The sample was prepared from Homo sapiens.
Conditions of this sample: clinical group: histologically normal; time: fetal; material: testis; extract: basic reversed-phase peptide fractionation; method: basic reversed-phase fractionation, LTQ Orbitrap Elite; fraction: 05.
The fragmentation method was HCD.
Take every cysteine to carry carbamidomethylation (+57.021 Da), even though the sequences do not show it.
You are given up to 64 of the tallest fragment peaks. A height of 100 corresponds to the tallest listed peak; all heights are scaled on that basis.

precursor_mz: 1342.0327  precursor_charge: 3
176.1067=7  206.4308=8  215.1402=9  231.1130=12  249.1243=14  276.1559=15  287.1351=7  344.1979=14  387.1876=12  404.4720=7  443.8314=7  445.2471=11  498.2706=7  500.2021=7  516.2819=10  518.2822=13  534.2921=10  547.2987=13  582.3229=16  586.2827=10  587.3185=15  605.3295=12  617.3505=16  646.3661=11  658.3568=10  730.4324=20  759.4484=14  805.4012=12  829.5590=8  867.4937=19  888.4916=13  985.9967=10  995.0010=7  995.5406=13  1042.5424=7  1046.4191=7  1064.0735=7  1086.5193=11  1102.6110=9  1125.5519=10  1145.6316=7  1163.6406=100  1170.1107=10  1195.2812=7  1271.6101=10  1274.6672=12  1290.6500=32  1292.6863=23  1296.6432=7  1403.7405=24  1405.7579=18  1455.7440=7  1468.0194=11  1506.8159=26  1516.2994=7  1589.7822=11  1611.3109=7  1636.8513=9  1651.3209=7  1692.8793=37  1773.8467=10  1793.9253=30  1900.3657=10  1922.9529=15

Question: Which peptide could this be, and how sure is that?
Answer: FTLTAAAEEEKVLGETANILETGETLEPAGAHLVLEEK
P(correct): 0.99

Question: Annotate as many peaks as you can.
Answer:
215.1402,internal TL
231.1130,b2-H2O
249.1243,b2
276.1559,y2
287.1351,internal TAN
344.1979,b3-H2O
387.1876,y3-H2O
445.2471,b4-H2O
516.2819,b5-H2O
518.2822,y4
534.2921,b5
547.2987,internal PAGAHL
582.3229,y11++
587.3185,b6-H2O
605.3295,b6
617.3505,y5
658.3568,b7-H2O
730.4324,y6
805.4012,b8
867.4937,y7
985.9967,b19-H2O++
995.0010,b19++
995.5406,y9
1042.5424,b20-H2O++
1145.6316,y11-H2O
1163.6406,y11
1274.6672,y12-H2O
1290.6500,b12
1292.6863,y12
1403.7405,b13
1405.7579,y13
1506.8159,y14
1692.8793,y16
1793.9253,y17
1922.9529,y18

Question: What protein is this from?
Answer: A-kinase anchor protein 12 (AKAP12, Q02952), residues 1419 to 1456.